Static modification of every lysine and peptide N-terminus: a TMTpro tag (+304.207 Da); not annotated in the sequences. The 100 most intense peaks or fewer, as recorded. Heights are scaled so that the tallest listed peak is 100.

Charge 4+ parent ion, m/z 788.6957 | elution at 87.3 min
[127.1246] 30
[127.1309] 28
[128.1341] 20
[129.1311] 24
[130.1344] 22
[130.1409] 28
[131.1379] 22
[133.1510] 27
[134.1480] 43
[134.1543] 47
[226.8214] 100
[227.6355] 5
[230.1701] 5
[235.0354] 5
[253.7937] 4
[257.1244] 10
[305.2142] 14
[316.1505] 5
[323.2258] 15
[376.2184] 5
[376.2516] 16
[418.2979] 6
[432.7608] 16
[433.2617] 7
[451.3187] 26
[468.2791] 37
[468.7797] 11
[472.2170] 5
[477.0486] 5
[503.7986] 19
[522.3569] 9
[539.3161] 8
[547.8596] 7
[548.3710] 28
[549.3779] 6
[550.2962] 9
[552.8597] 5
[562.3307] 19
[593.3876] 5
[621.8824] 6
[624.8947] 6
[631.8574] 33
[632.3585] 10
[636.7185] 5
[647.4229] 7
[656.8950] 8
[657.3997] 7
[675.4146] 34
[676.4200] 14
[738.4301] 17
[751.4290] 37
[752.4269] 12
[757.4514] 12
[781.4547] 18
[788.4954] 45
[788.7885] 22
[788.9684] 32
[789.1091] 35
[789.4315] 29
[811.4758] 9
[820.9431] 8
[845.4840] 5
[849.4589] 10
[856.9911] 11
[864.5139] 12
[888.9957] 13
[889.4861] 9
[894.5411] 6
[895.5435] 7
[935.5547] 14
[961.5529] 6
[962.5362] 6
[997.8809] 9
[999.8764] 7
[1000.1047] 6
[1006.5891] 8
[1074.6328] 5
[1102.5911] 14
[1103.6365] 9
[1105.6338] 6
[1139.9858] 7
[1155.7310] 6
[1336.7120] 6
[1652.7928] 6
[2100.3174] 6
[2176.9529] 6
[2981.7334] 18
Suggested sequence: LFGEIAAANALSDVYAM[+15.9949]GGKPK
Est. probability: 0.99
Runners-up: none
Modifications: oxidation on M17
Calculated monoisotopic mass: 3150.7569 Da
Precursor mass error: -1.0 ppm
Share of listed intensity explained: 41%
Protein: Selenide, water dikinase (selD, Q6MK42)
Observed mass: 3150.754 Da
Order taken from the database: F2-E4, A8-L11, D13-V14, A16-M17, G18-K20
Marked peaks: 451.3187 -> y1+, 548.3710 -> y2+, 547.8596 -> y5++, 656.8950 -> y7++, 738.4301 -> y8++, 845.4840 -> y10++, 888.9957 -> y11++, 418.2979 -> b1+, 751.4290 -> b4+, 864.5139 -> b5+, 935.5547 -> b6+, 1006.5891 -> b7+, 624.8947 -> y7-CH4SO++, 856.9911 -> y11-CH4SO++, 257.1244 -> internal AAN, 316.1505 -> internal LSD, 305.2142 -> tag ion, 127.1246 -> reporter ion, 127.1309 -> reporter ion, 128.1341 -> reporter ion, 129.1311 -> reporter ion, 130.1344 -> reporter ion, 130.1409 -> reporter ion, 131.1379 -> reporter ion, 133.1510 -> reporter ion, 134.1480 -> reporter ion, 134.1543 -> reporter ion, 549.3779 -> y2+ iso1, 657.3997 -> y7++ iso1, 752.4269 -> b4+ iso1

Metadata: The sample was sourced from Bdellovibrio bacteriovorus HD100. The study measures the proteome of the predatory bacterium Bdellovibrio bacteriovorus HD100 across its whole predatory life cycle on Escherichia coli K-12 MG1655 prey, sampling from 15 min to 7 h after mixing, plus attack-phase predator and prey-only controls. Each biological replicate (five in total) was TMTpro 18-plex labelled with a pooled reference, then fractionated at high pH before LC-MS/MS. Experimental condition: strain: HD100 and K-12 MG1655; material: cell pellet; genotype: wild type; medium: Ca/HEPES buffer. Protein digestion was performed with trypsin. For these measurements the instrument was Orbitrap Fusion Lumos.